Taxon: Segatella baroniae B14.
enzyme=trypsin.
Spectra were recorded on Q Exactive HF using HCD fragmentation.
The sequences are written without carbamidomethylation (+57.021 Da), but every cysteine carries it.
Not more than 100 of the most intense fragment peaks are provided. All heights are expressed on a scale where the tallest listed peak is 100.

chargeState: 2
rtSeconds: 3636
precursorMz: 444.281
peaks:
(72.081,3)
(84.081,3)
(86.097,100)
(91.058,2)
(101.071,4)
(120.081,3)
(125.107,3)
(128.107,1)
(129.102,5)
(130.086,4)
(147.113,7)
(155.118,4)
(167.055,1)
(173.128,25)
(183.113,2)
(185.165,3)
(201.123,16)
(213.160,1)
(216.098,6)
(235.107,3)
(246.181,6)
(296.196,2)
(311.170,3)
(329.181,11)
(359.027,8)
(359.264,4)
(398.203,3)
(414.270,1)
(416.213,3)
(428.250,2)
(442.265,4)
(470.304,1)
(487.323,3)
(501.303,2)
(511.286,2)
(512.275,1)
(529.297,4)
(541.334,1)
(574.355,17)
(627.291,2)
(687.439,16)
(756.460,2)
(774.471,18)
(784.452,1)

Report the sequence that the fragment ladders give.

With m/z 444.281 and charge 2+, the precursor has a neutral mass of 886.547 Da.

The y ions, taken from the C-terminus, build up from water plus a proton (19.018):
y1 147.113: +128.095 = K
y2 246.181: +99.068 = V
y3 359.264: +113.083 = L/I
y4 487.323: +128.059 = Q
y5 574.355: +87.032 = S
y6 687.439: +113.084 = L/I
y7 774.471: +87.032 = S
Remaining mass between the last y ion and MH+: 113.08 = L/I

In the b series, reading runs from the N-terminus and begins at a proton (1.007):
b2 201.123: +200.116 = a gap consistent with L/I + S, or T + V
b? 529.297: +328.174 = an open gap
Remainder from the last b ion to MH+ minus water: 340.25 = an open gap

So the match is LSLSQIVK, and its mass works out to 886.549 Da. The mass differences alone cannot distinguish L from I.

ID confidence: very strong, 99%
Matched peaks: [(72.081, "imm. V"), (84.081, "imm. K-NH3"), (86.097, "imm. L/I"), (101.071, "imm. Q"), (129.102, "y1-H2O+"), (130.086, "y1-NH3+"), (147.113, "y1+"), (173.128, "a2+"), (183.113, "b2-H2O+"), (185.165, "internal-IV-CO"), (201.123, "b2+"), (213.160, "internal-IV"), (216.098, "internal-SQ"), (246.181, "y2+"), (296.196, "b3-H2O+"), (311.170, "internal-LSQ-H2O"), (329.181, "internal-LSQ"), (359.264, "y3+"), (416.213, "internal-SLSQ"), (428.250, "internal-SQIV"), (442.265, "internal-LSQI"), (487.323, "y4+"), (501.303, "a5+"), (511.286, "b5-H2O+"), (512.275, "b5-NH3+"), (529.297, "b5+"), (574.355, "y5+"), (687.439, "y6+"), (756.460, "y7-H2O+"), (774.471, "y7+")]